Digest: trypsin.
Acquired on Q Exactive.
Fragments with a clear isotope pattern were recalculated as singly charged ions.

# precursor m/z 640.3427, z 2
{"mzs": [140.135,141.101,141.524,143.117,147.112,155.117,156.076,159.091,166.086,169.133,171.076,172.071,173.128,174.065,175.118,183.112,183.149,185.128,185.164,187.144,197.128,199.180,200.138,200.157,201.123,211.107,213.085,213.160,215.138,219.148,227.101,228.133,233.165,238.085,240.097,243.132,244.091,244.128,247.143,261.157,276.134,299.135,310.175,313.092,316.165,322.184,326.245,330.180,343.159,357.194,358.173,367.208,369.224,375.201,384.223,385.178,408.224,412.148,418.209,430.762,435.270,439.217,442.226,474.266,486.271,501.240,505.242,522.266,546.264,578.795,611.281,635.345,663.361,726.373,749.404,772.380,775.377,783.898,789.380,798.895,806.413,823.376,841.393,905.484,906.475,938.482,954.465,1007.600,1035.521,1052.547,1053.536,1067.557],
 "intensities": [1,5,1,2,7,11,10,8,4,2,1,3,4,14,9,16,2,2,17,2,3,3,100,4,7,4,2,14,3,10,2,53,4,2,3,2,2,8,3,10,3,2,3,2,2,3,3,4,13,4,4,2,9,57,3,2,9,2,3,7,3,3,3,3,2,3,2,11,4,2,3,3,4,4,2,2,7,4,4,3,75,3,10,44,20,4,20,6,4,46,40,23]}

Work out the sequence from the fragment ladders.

The precursor's neutral mass is 1278.671 Da, given m/z 640.3427 and charge 2+.

y series, read from the C-terminus, starting from water plus a proton (19.018):
y1 147.112: +128.094 = K
y2 261.157: +114.045 = N
y3 408.224: +147.067 = F
y4 522.266: +114.042 = N
y5 635.345: +113.079 = L/I
y6 749.404: +114.059 = N
y7 806.413: +57.009 = G
y8 905.484: +99.071 = V
y9 1052.547: +147.063 = F
Last y -> MH+ (whole peptide): 227.13 = maybe A + R, or L/I + N, or Q + V; order not shown

For the b series, read from the N-terminus and start from a proton (1.007):
b2 228.133: +227.126 = maybe A + R, or L/I + N, or Q + V; order not shown
b3 375.201: +147.068 = F
b4 474.266: +99.065 = V

Partial sequence: [227.126 Da]FVGNLNFNK. L = Leu or Ile.

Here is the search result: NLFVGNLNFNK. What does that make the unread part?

NL accounts for the 227.126 gap (calc. 227.127).
Peptide mass: 1278.672 Da (calculated).

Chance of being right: 99%
Peak identities: 147.11: y1 | 172.07: int GN | 200.14: a2 | 211.11: b2-NH3 | 219.15: int FV-CO | 228.13: b2 | 244.13: y2-NH3 | 247.14: int FV | 261.16: y2 | 357.19: b3-H2O | 358.17: b3-NH3 | 375.20: b3 | 384.22: int VGNL | 408.22: y3 | 418.21: int FVGN | 474.27: b4 | 505.24: y4-NH3 | 522.27: y4 | 635.35: y5 | 749.40: y6 | 789.38: y7-NH3 | 806.41: y7 | 905.48: y8 | 1035.52: y9-NH3 | 1052.55: y9